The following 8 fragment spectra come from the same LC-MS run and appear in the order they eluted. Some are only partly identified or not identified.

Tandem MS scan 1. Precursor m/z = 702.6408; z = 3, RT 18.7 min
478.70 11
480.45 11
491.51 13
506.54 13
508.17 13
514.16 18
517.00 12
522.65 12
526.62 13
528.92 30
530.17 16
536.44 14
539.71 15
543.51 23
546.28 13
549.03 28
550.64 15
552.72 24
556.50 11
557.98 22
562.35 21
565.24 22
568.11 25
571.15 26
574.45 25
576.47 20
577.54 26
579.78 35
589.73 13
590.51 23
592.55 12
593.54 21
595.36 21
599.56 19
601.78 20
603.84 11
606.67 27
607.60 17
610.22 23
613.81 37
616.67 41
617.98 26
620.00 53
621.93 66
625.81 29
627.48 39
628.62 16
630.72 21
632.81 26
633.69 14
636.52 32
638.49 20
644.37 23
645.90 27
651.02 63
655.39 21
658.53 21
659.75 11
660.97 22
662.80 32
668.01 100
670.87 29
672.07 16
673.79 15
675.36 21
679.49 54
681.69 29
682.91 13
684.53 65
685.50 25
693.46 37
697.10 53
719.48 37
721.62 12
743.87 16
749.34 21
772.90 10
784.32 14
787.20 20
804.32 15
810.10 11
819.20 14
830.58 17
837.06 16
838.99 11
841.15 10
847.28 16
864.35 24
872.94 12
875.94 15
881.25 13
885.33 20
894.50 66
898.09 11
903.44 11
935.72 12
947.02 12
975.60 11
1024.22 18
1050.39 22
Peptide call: RAEREAGGGD(cam)ADDEATEGSR (doubtful, 20%) / RAERE(cam)AGGGDADDEATEGSR (doubtful, 10%)
The peaks do not settle the modification site.
Peak identities, assuming the first: 621.93 [b12^2]; 894.50 [b17^2]; 679.49 [b13^2]; 620.00 [y6]; 528.92 [b10^2]; 864.35 [y8]; 1050.39 [y10]; 749.34 [y7]; 743.87 [b14^2]; 975.60 [y19^2]

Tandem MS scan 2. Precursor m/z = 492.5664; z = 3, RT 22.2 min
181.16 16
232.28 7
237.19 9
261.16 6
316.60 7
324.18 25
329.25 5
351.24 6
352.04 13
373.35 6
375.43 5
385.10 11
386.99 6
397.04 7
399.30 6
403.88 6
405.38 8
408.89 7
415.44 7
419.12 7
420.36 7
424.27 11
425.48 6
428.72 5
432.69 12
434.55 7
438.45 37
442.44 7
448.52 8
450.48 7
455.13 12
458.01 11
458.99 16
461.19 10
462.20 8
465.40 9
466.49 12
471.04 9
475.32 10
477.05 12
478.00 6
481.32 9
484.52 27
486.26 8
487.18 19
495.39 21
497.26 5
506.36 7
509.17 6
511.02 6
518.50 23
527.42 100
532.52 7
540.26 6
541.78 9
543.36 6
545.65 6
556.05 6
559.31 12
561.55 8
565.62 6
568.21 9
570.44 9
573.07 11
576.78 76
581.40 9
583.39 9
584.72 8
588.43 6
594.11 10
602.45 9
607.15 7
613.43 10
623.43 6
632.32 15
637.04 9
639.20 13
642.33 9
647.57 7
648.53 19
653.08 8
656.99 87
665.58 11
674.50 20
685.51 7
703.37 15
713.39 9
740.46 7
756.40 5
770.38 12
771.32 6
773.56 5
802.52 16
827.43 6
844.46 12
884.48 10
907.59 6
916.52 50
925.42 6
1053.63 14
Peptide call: YC(cam)VHNVAH(cam)AYGK (tentative, 40%) / YC(cam)VHNVAHAYGK(cam) (doubtful, 15%)
The peaks do not settle the modification site.
Peak identities, assuming the first: 527.42 [y9^2]; 656.99 [y11^2]; 576.78 [y10^2]; 916.52 [y8]; 438.45 [y4 or y11^3]; 324.18 [b2]; 802.52 [y7]; 458.99 [y8^2]; 632.32 [y5]; 703.37 [y6]; 1053.63 [y9]; 844.46 [b7]; 665.58 [b11^2]; 637.04 [b10^2]; 827.43 [b7-17]; 756.40 [b6-17]; 773.56 [b6]

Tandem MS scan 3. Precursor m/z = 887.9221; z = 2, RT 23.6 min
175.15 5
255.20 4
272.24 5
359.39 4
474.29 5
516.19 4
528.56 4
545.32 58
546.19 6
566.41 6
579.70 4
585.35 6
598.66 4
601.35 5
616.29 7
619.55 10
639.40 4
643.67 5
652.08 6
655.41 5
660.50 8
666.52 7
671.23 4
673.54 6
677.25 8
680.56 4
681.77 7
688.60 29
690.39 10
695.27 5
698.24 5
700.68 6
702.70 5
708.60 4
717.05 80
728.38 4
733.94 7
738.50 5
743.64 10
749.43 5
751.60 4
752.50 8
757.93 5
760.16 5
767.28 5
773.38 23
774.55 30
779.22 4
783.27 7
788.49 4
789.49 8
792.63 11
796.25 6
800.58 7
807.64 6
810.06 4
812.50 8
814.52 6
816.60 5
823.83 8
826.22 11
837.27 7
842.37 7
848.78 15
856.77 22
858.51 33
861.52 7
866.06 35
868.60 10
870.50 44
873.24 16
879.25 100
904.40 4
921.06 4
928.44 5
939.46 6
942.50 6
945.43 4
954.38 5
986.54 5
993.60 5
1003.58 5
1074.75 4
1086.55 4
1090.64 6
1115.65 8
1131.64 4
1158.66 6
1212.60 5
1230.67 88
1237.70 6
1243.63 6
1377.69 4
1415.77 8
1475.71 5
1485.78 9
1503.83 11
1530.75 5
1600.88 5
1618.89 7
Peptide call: KVDTAEE(cam)REDWSPR (tentative, 55%) / KVDTAE(cam)EREDWSPR (doubtful, 15%)
The peaks do not settle the modification site.
Peak identities, assuming the first: 879.25 [p-18^2]; 1230.67 [b10]; 717.05 [y11^2]; 545.32 [y4]; 774.55 [y12^2]; 1503.83 [b12]; 743.64 [b12-18^2]; 1485.78 [b12-18]; 789.49 [y6]; 1415.77 [y11-17]; 823.83 [y13^2]; 752.50 [b12^2]; 660.50 [y5]; 1115.65 [b9]; 812.50 [b7-18]; 546.19 [y4 M+1]; 1243.63 [y9-17]; 986.54 [b8]; 175.15 [y1]; 1212.60 [b10-18]; 1600.88 [b13]; 1530.75 [y12-17]; 272.24 [y2]; 928.44 [y7-17]; 255.20 [y2-17]; 945.43 [y7]; 1131.64 [y8]; 359.39 [y3]

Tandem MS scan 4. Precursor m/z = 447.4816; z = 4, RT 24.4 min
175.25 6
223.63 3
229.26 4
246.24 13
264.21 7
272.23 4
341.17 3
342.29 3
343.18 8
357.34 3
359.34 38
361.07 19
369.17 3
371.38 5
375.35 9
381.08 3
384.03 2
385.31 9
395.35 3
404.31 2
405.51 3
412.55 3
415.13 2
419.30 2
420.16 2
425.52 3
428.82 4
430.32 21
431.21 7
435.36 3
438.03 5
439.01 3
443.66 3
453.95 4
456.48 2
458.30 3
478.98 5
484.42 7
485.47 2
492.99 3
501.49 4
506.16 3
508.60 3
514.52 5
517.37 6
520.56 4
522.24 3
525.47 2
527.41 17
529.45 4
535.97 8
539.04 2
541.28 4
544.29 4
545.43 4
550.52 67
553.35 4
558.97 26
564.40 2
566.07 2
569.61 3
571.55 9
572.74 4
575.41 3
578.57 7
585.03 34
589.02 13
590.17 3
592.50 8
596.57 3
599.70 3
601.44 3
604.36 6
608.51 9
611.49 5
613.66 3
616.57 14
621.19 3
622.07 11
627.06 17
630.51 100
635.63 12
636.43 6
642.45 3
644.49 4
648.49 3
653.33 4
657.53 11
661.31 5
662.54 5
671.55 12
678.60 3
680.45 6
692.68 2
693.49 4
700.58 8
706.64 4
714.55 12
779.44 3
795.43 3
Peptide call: VRDLSAARDDC(cam)PAIAR as its M+1 isotope (tentative, 55%) / DRLPESDRTISAAEAR (tentative, 40%)
Different peptides fit this precursor.
Peak identities, assuming the first: 630.51 [b11^2]; 550.52 [b10^2]; 359.34 [y3]; 430.32 [y4]; 527.41 [y5]; 246.24 [y2]; 714.55 [b13^2]; 608.51 [y11^2]; 343.18 [a3]; 431.21 [y4 M+1]; 175.25 [y1]; 642.45 [b6]

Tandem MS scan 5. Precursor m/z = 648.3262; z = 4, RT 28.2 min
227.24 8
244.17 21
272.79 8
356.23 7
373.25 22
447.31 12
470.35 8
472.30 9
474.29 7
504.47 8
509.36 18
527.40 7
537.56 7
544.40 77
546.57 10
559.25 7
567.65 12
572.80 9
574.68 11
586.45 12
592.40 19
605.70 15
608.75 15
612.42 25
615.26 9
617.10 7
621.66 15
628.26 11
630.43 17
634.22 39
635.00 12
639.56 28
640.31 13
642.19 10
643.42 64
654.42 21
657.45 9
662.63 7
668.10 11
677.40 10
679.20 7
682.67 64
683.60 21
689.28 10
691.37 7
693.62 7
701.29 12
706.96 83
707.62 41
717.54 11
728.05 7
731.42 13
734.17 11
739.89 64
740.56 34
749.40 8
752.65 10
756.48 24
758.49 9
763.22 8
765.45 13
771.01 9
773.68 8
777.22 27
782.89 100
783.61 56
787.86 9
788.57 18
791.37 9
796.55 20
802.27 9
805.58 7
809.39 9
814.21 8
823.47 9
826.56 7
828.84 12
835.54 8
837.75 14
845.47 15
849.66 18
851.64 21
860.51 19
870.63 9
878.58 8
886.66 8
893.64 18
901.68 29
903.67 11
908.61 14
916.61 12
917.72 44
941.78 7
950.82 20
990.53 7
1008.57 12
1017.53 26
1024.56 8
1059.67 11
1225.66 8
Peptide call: DQEVAFPERTHATVDHIVPTGNR as its M+1 isotope (confident, 99%)
Peak identities: 706.96 [y19^3]; 544.40 [y5]; 739.89 [y20^3]; 643.42 [y6]; 682.67 [b12-18^2 or b18^3]; 917.72 [b16^2]; 634.22 [y17^3]; 756.48 [y7]; 373.25 [b3]; 244.17 [b2]; 950.82 [y17^2]; 893.64 [y8]; 837.75 [y15^2]; 908.61 [b16-18^2]; 1008.57 [y9]; 447.31 [y4]; 1059.67 [y19^2]; 791.37 [b14^2]; 472.30 [b4]; 227.24 [b2-17]; 691.37 [b12^2]; 941.78 [y17-18^2]; 356.23 [b3-17]; 990.53 [y9-18]; 527.40 [y5-17]

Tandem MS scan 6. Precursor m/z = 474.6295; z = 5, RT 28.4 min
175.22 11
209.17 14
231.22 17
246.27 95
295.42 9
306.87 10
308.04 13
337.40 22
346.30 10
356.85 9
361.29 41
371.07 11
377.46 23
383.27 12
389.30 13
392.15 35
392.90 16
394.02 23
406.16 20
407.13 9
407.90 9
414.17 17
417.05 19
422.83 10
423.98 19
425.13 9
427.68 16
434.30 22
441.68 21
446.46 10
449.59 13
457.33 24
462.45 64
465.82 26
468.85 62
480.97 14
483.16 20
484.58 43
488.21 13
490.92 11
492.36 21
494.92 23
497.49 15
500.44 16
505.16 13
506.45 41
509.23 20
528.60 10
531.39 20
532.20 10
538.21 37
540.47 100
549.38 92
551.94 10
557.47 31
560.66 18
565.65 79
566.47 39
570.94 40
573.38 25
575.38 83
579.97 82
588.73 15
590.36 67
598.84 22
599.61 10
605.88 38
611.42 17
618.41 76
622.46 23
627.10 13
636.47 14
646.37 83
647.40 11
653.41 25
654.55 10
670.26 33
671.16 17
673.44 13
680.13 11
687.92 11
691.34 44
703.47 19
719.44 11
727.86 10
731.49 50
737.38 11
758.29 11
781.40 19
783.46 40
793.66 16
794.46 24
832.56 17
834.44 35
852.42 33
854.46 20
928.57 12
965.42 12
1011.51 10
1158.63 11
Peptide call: LGHDDDKTEFIENAHATLDAR as its M+1 isotope (confident, 99%)
Peak identities: 246.27 [y2]; 549.38 [y10^2]; 575.38 [y5]; 646.37 [y6]; 579.97 [b10^2]; 361.29 [y3]; 506.45 [b9^2]; 570.94 [b10-18^2]; 783.46 [y7]; 605.88 [y11^2]; 538.21 [b5]; 457.33 [y4-17]; 794.46 [y14^2]; 854.46 [y8]; 781.40 [b7]; 793.66 [b14^2]; 636.47 [b11^2]; 647.40 [y6 M+1]; 1158.63 [b10]; 175.22 [y1]; 1011.51 [b9]

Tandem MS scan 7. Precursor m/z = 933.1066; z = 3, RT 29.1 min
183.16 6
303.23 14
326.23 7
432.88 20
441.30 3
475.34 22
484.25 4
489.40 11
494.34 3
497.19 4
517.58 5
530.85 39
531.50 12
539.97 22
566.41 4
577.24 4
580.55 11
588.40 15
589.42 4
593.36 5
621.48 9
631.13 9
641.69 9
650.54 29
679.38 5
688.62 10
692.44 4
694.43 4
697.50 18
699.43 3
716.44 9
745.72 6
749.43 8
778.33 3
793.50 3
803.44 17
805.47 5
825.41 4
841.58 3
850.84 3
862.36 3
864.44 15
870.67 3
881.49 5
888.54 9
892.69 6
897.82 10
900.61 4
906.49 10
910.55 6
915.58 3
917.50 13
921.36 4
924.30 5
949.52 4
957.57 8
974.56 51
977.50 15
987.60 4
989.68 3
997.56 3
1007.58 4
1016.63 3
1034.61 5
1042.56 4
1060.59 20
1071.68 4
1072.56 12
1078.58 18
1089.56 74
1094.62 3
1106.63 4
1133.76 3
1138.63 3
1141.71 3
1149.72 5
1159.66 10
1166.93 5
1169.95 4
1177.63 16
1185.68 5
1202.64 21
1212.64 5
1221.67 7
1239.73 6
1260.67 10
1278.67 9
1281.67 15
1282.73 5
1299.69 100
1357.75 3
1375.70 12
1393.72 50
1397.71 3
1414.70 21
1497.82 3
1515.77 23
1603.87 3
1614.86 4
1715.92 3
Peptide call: AMTEVH(cam)GADLTVTDPIDGNSQIGDAGR (doubtful, 35%) / AMTEVHGAD(cam)LTVTDPIDGNSQIGDAGR (doubtful, 15%) / AM(cam)TEVHGADLTVTDPIDGNSQIGDAGR (doubtful, 5%) / AMTE(cam)VHGADLTVTDPIDGNSQIGDAGR (doubtful, 5%)
The peaks do not settle the modification site.
Peak identities, assuming the first: 1299.69 [y13]; 1089.56 [y11]; 974.56 [y10]; 650.54 [y13^2]; 1515.77 [y15]; 475.34 [y5]; 1202.64 [y12]; 1414.70 [y14]; 803.44 [y8]; 588.40 [y6]; 1281.67 [y13-18]; 303.23 [y3]; 917.50 [y9]; 1072.56 [y11-17]; 716.44 [y7]; 957.57 [y10-17]; 1185.68 [y12-17]; 1614.86 [y16]; 589.42 [y6 M+1]; 692.44 [b13^2]; 1133.76 [y22^2]; 1397.71 [y14-17]; 1715.92 [y17]

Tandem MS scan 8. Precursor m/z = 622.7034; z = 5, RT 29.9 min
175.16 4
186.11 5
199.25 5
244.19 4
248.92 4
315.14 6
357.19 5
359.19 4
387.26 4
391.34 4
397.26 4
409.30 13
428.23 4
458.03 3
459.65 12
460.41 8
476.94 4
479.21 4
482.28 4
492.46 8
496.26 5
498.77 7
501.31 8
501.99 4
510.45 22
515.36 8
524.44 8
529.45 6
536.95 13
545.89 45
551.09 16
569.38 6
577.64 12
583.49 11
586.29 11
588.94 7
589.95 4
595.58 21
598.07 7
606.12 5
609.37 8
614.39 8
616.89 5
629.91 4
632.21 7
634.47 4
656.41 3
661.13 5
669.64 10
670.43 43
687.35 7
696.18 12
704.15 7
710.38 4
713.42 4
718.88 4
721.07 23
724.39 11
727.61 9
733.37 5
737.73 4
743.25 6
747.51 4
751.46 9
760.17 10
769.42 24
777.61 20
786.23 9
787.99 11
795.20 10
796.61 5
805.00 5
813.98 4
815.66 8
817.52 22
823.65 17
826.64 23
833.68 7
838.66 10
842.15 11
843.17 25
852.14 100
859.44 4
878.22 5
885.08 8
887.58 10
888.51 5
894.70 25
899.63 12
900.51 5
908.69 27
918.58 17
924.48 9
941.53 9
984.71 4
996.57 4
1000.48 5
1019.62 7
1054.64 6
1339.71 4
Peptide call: KHVEDTLTSM(cam)EDYSGGIVATTFSSHIAR (doubtful, 25%) / KHVEDTLTSMED(cam)YSGGIVATTFSSHIAR (doubtful, 25%) / KHVEDTLTSME(cam)DYSGGIVATTFSSHIAR (doubtful, 20%)
The peaks do not settle the modification site.
Peak identities, assuming the first: 545.89 [y10^2]; 670.43 [y6]; 843.17 [b23^3]; 510.45 [y9^2]; 817.52 [y7]; 595.58 [y11^2]; 918.58 [y8]; 823.65 [b7]; 409.30 [y7^2]; 583.49 [y5]; 838.66 [b14-18^2]; 924.48 [b8]; 609.37 [b5]; 1019.62 [y9]; 175.16 [y1]; 710.38 [b6]

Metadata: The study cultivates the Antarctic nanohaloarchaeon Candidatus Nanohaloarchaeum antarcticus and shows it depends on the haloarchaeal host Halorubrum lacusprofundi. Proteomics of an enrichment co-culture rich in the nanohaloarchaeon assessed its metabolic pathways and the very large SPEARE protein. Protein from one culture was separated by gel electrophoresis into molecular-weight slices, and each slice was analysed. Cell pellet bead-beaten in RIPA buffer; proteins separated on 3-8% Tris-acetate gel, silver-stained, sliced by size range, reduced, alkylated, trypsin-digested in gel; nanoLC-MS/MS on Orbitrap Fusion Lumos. Conditions of this sample: run type: fraction series; organism: Candidatus Nanohaloarchaeum antarcticus with Halorubrum lacusprofundi (enrichment co-culture); material: cells (whole cell protein extract); extract: SDS-PAGE gel slice, in-gel trypsin digest; fraction: gel slice 52-95 kDa. Proteolysis: trypsin. Acquisition was done on Orbitrap Fusion Lumos. Fragment tolerance: 0.5 m/z.